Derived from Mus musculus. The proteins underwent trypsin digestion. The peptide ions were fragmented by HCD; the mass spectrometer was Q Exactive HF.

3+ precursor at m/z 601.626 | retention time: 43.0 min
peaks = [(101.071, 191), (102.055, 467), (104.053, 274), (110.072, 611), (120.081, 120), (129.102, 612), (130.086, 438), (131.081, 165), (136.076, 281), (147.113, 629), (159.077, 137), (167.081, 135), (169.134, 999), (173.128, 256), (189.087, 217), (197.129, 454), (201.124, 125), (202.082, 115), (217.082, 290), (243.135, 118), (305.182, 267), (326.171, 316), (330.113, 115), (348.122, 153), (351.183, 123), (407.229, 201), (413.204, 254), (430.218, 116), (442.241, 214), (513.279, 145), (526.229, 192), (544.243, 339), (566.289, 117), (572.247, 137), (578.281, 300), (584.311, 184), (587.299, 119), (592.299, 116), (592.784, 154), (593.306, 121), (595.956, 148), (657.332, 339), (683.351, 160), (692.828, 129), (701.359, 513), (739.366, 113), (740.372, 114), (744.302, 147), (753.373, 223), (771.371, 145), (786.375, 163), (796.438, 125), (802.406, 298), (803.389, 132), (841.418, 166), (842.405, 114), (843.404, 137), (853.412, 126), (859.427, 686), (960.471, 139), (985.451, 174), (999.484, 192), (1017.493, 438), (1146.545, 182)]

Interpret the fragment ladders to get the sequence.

Charge 3+ and m/z 601.626 put the neutral mass of the precursor at 1801.856 Da.

In the y series, reading runs from the C-terminus and begins at water plus a proton (19.018):
y1 147.113: +128.095 = K
y3 305.182: +158.069 = a gap that could be A + S, or G + T
y4 442.241: +137.059 = H
y5 513.279: +71.038 = A
y7 701.359: +188.080 = a gap that could be G + M, or S + T
y8 802.406: +101.047 = T
y9 859.427: +57.021 = G
y10 960.471: +101.044 = T
y11 1017.493: +57.022 = G
y12 1146.545: +129.052 = E
The gap from the last y ion to the whole peptide (MH+) is 656.32, which corresponds to an unresolved gap

Start at 1.007 (a proton) and follow the b series from the N-terminus:
b2 197.129: +196.122 = a gap that could be P + V
b3 326.171: +129.042 = E
b4 413.204: +87.033 = S
b5 544.243: +131.039 = M
b6 657.332: +113.089 = L/I
b7 786.375: +129.043 = E

That gives [196.122]ESMLEGTGT[188.080]AH[158.069]K; these steps do not settle the rest. L stands for leucine or isoleucine, which have the same mass.

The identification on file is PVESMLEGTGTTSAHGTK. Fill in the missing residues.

PV weighs 196.121, for the gap of 196.122.
TS weighs 188.080, for the gap of 188.080.
GT weighs 158.069, for the gap of 158.069.
Total: 1801.852 Da calculated, 1801.856 Da from the precursor.

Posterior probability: 0.99
Labelled peaks: 102.055 is E immonium, 104.053 is M immonium, 110.072 is H immonium, 129.102 is y1-H2O+, 130.086 is y1-NH3+, 131.081 is internal GT-CO, 147.113 is y1+, 159.077 is internal GT, 169.134 is a2+, 189.087 is internal TS, 197.129 is b2+, 217.082 is internal ES, 243.135 is internal LE, 305.182 is y3+, 326.171 is b3+, 330.113 is internal ESM-H2O, 348.122 is internal ESM, 351.183 is y7++, 413.204 is b4+, 430.218 is y9++, 442.241 is y4+, 513.279 is y5+, 526.229 is b5-H2O+, 544.243 is b5+, 595.956 is p-NH3+++, 657.332 is b6+, 683.351 is y7-H2O+, 701.359 is y7+, 786.375 is b7+, 802.406 is y8+, 841.418 is y9-H2O+, 842.405 is y9-NH3+, 853.412 is y17++, 859.427 is y9+, 960.471 is y10+, 999.484 is y11-H2O+, 1017.493 is y11+, 1146.545 is y12+